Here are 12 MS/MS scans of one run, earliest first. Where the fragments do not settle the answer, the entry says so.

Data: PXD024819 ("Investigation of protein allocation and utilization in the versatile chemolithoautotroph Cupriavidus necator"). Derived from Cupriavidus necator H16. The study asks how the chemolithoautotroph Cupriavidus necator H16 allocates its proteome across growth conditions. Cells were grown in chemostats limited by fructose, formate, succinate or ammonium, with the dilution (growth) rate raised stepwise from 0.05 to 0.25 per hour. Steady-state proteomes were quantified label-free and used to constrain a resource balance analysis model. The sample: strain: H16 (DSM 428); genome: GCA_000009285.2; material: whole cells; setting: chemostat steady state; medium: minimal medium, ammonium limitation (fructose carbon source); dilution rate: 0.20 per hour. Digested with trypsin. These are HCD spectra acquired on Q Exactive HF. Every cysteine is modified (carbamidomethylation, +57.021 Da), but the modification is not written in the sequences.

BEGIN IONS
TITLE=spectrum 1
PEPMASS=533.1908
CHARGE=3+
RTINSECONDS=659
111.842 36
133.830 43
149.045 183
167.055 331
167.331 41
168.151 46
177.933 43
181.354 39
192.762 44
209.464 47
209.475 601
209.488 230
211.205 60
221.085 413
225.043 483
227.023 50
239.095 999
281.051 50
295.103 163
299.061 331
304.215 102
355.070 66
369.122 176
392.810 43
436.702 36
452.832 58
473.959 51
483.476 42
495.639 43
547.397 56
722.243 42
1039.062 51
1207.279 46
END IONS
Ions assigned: nothing assigned
Hits: unknown
Neutral mass: 1596.551 Da

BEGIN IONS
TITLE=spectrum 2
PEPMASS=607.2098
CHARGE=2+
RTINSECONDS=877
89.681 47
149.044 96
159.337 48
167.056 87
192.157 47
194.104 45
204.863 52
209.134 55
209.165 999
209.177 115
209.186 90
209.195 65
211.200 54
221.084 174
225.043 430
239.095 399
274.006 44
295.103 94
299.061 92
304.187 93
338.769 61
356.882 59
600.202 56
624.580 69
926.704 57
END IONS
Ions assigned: nothing assigned
Hits: unassigned
Neutral mass: 1212.405 Da

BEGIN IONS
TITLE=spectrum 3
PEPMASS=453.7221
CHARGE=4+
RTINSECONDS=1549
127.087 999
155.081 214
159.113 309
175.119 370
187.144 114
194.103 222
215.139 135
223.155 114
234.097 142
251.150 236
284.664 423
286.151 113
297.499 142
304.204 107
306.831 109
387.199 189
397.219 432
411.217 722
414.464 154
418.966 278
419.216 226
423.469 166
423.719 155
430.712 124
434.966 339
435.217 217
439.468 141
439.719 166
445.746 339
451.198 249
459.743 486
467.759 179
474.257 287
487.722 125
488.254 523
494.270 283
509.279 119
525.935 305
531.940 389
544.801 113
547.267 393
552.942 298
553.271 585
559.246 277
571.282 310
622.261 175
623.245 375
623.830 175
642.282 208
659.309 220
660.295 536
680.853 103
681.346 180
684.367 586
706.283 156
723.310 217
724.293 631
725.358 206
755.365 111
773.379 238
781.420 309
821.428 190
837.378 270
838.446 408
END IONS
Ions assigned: nothing assigned
Hits: unidentified
Neutral mass: 1810.859 Da
Several fragments fit a peptide of similar m/z: GPGREVELHLTGNM(ox)ER (4+), giving b2 = 155.081; y1 = 175.119; y3 = 451.198; y5 = 622.261; y6 = 723.310; b7 = 725.358; b8 = 838.446

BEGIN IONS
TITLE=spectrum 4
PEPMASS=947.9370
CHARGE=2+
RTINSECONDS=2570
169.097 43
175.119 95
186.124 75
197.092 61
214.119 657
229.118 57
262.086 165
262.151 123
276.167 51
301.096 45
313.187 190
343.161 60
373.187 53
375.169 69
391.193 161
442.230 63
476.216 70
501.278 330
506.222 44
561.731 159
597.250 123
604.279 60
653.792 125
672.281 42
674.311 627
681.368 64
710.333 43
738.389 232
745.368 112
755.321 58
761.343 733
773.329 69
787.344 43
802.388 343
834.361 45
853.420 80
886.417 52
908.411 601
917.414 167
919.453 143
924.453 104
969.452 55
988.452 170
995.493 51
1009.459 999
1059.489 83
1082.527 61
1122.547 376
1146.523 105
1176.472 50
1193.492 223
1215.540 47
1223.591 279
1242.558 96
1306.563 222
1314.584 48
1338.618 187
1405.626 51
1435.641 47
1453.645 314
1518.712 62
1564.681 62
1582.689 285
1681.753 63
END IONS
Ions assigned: nothing assigned
Hits: unassigned
Neutral mass: 1893.859 Da

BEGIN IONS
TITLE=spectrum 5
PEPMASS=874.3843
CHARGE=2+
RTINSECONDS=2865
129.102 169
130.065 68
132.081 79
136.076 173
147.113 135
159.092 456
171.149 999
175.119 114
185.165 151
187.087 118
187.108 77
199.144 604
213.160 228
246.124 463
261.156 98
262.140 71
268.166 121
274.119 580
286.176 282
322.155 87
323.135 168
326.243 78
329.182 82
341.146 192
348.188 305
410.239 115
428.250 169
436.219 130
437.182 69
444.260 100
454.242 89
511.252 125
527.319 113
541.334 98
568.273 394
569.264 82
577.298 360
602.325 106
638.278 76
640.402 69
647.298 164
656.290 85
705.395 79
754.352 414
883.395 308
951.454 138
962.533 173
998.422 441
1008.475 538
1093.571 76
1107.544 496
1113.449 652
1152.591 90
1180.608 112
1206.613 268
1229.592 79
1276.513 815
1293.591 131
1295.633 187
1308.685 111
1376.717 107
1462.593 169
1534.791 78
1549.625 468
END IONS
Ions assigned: nothing assigned
Hits: no confident match
Neutral mass: 1746.754 Da
Several fragments fit a peptide of similar m/z: VISAGLVVGGEYGEGALR (2+), giving y1 = 175.119; b2 = 213.160; b5 = 428.250; b6 = 541.334; y6 = 602.325; b7 = 640.402; y9 = 951.454; y10 = 1008.475; y11 = 1107.544; y12 = 1206.613; y14 = 1376.717; y16 = 1534.791

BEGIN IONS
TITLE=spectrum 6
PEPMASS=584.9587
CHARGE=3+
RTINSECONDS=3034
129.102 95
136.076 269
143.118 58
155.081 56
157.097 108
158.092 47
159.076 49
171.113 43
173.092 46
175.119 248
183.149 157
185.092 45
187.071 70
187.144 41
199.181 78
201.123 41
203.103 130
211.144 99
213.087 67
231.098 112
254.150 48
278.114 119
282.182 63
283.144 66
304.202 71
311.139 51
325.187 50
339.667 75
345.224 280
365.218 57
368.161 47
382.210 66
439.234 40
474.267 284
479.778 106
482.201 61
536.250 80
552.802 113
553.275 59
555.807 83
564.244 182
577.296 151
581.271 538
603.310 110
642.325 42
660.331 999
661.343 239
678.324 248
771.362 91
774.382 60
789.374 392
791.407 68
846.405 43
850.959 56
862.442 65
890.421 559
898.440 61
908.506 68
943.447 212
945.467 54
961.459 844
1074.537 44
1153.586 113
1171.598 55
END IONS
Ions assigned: nothing assigned
Hits: no reliable match
Neutral mass: 1751.854 Da

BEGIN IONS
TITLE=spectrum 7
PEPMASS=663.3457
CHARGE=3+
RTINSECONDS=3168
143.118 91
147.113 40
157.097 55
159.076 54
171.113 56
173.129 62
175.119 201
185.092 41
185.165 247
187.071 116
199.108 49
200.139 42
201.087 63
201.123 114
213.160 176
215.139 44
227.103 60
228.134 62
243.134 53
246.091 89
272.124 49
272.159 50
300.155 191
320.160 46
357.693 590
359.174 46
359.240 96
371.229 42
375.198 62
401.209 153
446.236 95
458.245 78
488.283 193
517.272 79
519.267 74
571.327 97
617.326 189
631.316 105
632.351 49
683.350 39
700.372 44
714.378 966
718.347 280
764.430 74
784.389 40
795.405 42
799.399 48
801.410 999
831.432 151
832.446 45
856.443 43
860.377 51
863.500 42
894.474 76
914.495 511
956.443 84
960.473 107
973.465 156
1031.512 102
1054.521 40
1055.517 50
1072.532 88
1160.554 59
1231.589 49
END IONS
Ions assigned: nothing assigned
Hits: unidentified
Neutral mass: 1987.015 Da
Several fragments fit a peptide of similar m/z: LVMNIETDGVISPEEAIR (3+), giving y1 = 175.119; b2 = 213.160; y3 = 359.240; b4 = 458.245; y4 = 488.283; b5 = 571.327; y5 = 617.326; b6 = 700.372; y6 = 714.378; y7 = 801.410; y8 = 914.495; b9 = 973.465; b10 = 1072.532

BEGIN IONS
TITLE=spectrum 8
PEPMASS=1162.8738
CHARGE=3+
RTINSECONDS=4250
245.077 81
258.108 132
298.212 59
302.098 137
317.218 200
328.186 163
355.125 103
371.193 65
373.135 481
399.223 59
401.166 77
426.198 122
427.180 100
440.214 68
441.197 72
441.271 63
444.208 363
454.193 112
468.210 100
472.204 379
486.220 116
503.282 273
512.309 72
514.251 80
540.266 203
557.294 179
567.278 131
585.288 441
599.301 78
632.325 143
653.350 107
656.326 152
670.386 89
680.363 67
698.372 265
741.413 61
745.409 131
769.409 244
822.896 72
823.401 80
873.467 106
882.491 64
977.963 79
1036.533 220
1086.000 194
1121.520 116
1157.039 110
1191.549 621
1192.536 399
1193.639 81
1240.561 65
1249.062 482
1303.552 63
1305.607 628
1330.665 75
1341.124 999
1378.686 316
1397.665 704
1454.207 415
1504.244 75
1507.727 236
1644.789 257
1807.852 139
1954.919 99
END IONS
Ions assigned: nothing assigned
Hits: none found
Neutral mass: 3485.600 Da

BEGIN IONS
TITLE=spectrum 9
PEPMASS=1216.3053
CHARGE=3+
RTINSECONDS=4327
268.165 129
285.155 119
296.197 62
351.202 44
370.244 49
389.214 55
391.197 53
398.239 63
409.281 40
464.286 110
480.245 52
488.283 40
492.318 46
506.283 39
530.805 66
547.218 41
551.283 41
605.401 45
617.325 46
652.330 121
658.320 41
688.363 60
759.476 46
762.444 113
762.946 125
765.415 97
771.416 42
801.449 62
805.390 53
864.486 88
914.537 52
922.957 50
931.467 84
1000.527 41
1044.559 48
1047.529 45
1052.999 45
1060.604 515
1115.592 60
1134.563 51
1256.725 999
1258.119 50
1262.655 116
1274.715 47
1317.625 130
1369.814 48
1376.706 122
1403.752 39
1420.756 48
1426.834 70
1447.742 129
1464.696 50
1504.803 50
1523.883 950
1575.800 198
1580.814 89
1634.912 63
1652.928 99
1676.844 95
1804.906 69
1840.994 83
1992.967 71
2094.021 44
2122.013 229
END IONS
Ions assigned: nothing assigned
Hits: none found
Neutral mass: 3645.894 Da

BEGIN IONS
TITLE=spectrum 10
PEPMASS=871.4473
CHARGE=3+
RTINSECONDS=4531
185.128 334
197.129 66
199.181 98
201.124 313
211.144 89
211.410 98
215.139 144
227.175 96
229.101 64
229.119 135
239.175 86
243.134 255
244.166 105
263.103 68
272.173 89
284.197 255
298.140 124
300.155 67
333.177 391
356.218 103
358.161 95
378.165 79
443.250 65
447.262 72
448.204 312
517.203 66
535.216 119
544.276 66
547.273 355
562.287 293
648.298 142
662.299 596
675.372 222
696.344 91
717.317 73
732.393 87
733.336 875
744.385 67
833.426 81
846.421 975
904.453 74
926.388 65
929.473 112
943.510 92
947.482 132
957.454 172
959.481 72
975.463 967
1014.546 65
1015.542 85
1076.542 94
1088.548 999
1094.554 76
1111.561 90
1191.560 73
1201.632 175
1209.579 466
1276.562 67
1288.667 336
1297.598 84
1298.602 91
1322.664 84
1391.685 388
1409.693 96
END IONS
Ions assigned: nothing assigned
Hits: not identified
Neutral mass: 2611.320 Da

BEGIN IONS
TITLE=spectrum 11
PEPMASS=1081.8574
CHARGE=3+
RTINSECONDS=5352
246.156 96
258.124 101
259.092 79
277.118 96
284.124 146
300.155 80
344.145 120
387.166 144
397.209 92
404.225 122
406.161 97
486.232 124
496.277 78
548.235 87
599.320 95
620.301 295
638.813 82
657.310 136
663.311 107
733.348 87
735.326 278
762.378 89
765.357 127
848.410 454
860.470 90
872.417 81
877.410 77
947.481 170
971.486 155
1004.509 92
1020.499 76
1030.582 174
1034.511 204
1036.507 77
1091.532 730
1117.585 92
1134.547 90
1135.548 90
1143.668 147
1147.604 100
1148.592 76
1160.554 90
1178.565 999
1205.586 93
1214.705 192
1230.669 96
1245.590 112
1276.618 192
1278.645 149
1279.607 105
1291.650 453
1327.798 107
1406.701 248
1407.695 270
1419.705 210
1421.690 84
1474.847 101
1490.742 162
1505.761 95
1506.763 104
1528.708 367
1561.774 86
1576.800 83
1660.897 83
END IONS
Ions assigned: nothing assigned
Hits: no peptide assigned
Neutral mass: 3242.550 Da

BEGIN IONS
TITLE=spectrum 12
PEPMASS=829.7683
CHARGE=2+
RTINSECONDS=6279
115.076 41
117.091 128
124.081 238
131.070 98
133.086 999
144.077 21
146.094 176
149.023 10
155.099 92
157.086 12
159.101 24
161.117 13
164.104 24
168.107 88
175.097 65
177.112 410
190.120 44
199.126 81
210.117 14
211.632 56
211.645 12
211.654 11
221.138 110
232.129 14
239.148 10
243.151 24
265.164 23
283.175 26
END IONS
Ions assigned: nothing assigned
Hits: none found
Neutral mass: 1657.522 Da